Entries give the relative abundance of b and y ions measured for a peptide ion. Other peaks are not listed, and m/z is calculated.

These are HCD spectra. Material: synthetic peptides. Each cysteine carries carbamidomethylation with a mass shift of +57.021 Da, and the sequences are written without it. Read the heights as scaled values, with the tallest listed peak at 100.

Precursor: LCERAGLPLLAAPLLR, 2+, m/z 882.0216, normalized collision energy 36
175.119, 66 = y1 / 274.122, 10 = b2
288.203, 4 = y2 / 449.234, 18 = b8^2
482.321, 3 = y9^2 / 498.340, 21 = y4
505.776, 21 = b9^2 / 559.266, 22 = b4
562.318, 14 = b10^2 / 569.377, 13 = y5
597.837, 10 = b11^2 / 630.303, 3 = b5
640.414, 16 = y6 / 680.943, 34 = y13^2
745.464, 9 = y14^2 / 753.498, 13 = y7
800.408, 20 = b7 / 825.480, 3 = y15^2
963.635, 100 = y9 / 1010.545, 21 = b9
1076.719, 10 = y10 / 1123.629, 13 = b10
1133.740, 33 = y11 / 1194.666, 15 = b11
1204.778, 29 = y12 / 1265.703, 33 = b12
1588.924, 4 = b15

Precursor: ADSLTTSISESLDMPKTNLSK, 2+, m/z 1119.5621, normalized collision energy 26
488.235, 12 = b5 / 562.320, 12 = y5
589.283, 12 = b6 / 787.467, 75 = y7
876.431, 25 = b9 / 918.508, 50 = y8
926.472, 25 = y17^2 / 983.014, 12 = y18^2
1026.530, 38 = y19^2 / 1033.535, 50 = y9
1146.619, 25 = y10 / 1233.651, 38 = y11
1320.617, 25 = b13 / 1362.693, 25 = y12
1449.725, 100 = y13 / 1649.841, 25 = y15
1750.889, 12 = y16

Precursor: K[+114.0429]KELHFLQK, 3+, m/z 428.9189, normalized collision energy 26
147.113, 46 = y1 / 268.166, 3 = y4^2
275.171, 17 = y2 / 336.695, 36 = y5^2
371.240, 5 = b2 / 375.716, 54 = b5^2
388.255, 31 = y3 / 393.237, 60 = y6^2
449.251, 48 = b6^2 / 457.758, 10 = y7^2
500.283, 28 = b3 / 505.793, 42 = b7^2
521.806, 28 = y8^2 / 535.324, 100 = y4
569.822, 27 = b8^2 / 613.367, 9 = b4
672.383, 22 = y5 / 750.426, 15 = b5
785.467, 6 = y6 / 897.494, 14 = b6
914.509, 17 = y7 / 1010.578, 6 = b7
1042.604, 6 = y8

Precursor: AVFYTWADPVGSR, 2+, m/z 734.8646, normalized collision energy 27
171.113, 30 = b2 / 175.119, 3 = y1
262.151, 2 = y2 / 318.181, 57 = b3
319.172, 14 = y3 / 418.241, 2 = y4
444.222, 4 = y8^2 / 481.245, 9 = b4
494.746, 7 = y9^2 / 515.294, 100 = y5
576.278, 4 = y10^2 / 582.292, 11 = b5
630.321, 41 = y6 / 649.812, 5 = y11^2
701.358, 68 = y7 / 768.372, 3 = b6
839.409, 1 = b7 / 887.437, 71 = y8
954.436, 1 = b8 / 988.485, 75 = y9
1151.548, 31 = y10 / 1298.616, 14 = y11

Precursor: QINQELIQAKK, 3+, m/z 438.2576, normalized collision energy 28
147.113, 100 = y1 / 242.150, 12 = b2
275.208, 24 = y2 / 294.197, 18 = y5^2
346.245, 24 = y3 / 350.739, 15 = y6^2
356.193, 9 = b3 / 474.303, 55 = y4
479.290, 9 = y8^2 / 484.251, 33 = b4
536.311, 42 = y9^2 / 587.388, 76 = y5
613.294, 27 = b5 / 700.472, 30 = y6
726.378, 12 = b6 / 829.514, 24 = y7

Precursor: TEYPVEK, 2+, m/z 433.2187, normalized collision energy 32
147.113, 10 = y1 / 231.098, 65 = b2
236.642, 11 = y4^2 / 276.155, 41 = y2
375.224, 14 = y3 / 472.277, 100 = y4
635.340, 80 = y5 / 764.383, 11 = y6

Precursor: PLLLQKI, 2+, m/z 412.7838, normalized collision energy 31
132.102, 13 = y1 / 211.144, 100 = b2
260.197, 67 = y2 / 324.228, 72 = b3
388.255, 22 = y3 / 437.312, 16 = b4
501.340, 31 = y4 / 565.371, 9 = b5
614.424, 47 = y5 / 693.466, 3 = b6
727.508, 24 = y6

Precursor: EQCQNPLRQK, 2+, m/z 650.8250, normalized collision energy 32
147.113, 13 = y1 / 258.108, 19 = b2
275.171, 10 = y2 / 418.139, 6 = b3
431.272, 30 = y3 / 522.274, 35 = y8^2
544.357, 5 = y4 / 586.304, 18 = y9^2
641.409, 100 = y5 / 660.241, 7 = b5
755.452, 50 = y6 / 883.511, 29 = y7
1026.479, 30 = b8 / 1043.542, 54 = y8
1154.537, 9 = b9

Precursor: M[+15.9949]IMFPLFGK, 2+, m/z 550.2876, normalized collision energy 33
147.113, 8 = y1 / 204.134, 25 = y2
261.127, 31 = b2 / 281.173, 2 = y5^2
351.203, 47 = y3 / 392.167, 27 = b3
464.287, 7 = y4 / 539.236, 3 = b4
561.340, 100 = y5 / 708.408, 47 = y6
749.372, 2 = b6 / 839.448, 53 = y7
952.532, 8 = y8

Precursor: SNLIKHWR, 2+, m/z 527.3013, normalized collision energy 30
175.119, 33 = y1 / 202.082, 79 = b2
313.680, 6 = y4^2 / 315.166, 71 = b3
361.198, 23 = y2 / 370.222, 8 = y5^2
426.764, 26 = y6^2 / 428.250, 10 = b4
483.785, 9 = y7^2 / 498.257, 72 = y3
626.352, 100 = y4 / 739.436, 63 = y5
852.520, 22 = y6

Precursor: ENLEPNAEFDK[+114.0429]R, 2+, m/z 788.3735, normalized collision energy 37
175.119, 10 = y1 / 244.093, 49 = b2
357.177, 11 = b3 / 417.257, 46 = y2
532.284, 5 = y3 / 545.767, 4 = y8^2
679.352, 16 = y4 / 808.395, 12 = y5
879.432, 14 = y6 / 993.475, 12 = y7
1090.528, 100 = y8 / 1219.570, 7 = y9
1332.654, 3 = y10